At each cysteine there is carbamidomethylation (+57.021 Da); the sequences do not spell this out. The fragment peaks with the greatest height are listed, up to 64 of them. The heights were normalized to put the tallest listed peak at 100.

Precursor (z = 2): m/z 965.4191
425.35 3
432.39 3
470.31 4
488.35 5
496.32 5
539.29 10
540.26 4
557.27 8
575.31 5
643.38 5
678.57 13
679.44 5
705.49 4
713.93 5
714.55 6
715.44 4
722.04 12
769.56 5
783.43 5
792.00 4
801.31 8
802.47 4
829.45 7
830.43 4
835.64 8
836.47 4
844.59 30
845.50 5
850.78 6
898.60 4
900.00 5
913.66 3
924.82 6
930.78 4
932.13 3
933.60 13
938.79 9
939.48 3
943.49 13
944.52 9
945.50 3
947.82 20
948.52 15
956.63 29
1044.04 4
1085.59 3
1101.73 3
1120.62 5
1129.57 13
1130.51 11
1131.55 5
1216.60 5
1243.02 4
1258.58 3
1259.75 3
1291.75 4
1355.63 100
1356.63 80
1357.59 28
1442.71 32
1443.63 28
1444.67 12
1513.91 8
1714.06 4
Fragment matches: 496.32 -> y4; 643.38 -> y5; 714.55 -> y6; 829.45 -> y7; 943.49 -> y8; 1129.57 -> y9; 1258.58 -> y10; 1355.63 -> y11; 678.57 -> y11++; 1442.71 -> y12; 722.04 -> y12++; 844.59 -> y15++; 488.35 -> b5; 575.31 -> b6; 1216.60 -> b11; 470.31 -> b5-H2O; 557.27 -> b6-H2O; 783.43 -> b8-H2O; 956.63 -> p-H2O++; 830.43 -> y7 M+1; 944.52 -> y8 M+1; 1130.51 -> y9 M+1; 1356.63 -> y11 M+1; 1443.63 -> y12 M+1
Rank 1: LESSASPEWNDAFM(+15.99)MAK
Match confidence: more likely than not, 65%
Runners-up: LESSASPEWNDAFMM(+15.99)AK (less likely, 35%)
Observed mass: 1928.824 Da

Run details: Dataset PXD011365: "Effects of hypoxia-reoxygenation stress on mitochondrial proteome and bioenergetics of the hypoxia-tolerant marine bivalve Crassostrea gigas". Organism(s): Magallana gigas. Experimental condition: material: gill mitochondria; extract: phosphoprotein-enriched mitochondrial proteins. The enzyme used for digestion was trypsin. Fragmentation technique: CID. Expect fragment mass errors of up to 0.5 m/z.